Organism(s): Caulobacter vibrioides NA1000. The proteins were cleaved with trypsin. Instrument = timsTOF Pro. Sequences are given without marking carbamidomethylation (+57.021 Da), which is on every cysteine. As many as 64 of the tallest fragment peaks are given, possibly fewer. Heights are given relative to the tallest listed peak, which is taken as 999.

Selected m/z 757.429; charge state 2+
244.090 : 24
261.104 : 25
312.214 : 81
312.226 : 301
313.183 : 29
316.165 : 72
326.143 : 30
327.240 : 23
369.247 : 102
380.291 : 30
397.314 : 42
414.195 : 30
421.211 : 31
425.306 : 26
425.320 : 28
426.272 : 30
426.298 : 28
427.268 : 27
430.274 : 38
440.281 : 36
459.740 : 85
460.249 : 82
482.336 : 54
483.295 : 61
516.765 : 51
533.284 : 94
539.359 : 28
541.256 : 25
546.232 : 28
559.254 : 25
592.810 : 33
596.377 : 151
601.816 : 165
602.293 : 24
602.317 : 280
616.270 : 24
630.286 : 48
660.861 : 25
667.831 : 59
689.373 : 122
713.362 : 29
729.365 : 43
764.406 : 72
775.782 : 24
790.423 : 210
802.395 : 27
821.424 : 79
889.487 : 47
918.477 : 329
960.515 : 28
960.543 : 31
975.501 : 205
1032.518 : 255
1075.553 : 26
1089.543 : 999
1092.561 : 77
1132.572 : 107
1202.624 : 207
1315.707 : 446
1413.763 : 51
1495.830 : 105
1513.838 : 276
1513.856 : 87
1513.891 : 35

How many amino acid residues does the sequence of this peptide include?
16 residues.

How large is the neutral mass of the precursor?
The expression (m/z − 1.00728) × 2 evaluates to 1512.843 Da.

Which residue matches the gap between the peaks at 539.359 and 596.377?
The two peaks differ by 57.018; this matches glycine (G), residue mass 57.021.

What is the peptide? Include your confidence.
VVIIGGGPGGYNAAIR
Certainty: confident, 99%

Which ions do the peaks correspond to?
430.274 = y4 | 764.406 = y7 | 821.424 = y8 | 918.477 = y9 | 459.740 = y9^2+ | 975.501 = y10 | 1032.518 = y11 | 516.765 = y11^2+ | 1089.543 = y12 | 1202.624 = y13 | 601.816 = y13^2+ | 1315.707 = y14 | 312.226 = b3 | 425.306 = b4 | 482.336 = b5 | 539.359 = b6 | 596.377 = b7 | 397.314 = a4 | 1513.838 = precursor

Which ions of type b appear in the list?
b3, b4, b5, b6 and b7.

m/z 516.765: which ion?
The ion y11^2+ gives the peak at m/z 516.765; it corresponds to the last 11 residues (GGPGGYNAAIR), charge 2+.

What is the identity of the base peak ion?
The ion y12 accounts for m/z 1089.543: the last 12 residues (GGGPGGYNAAIR), charge 1+.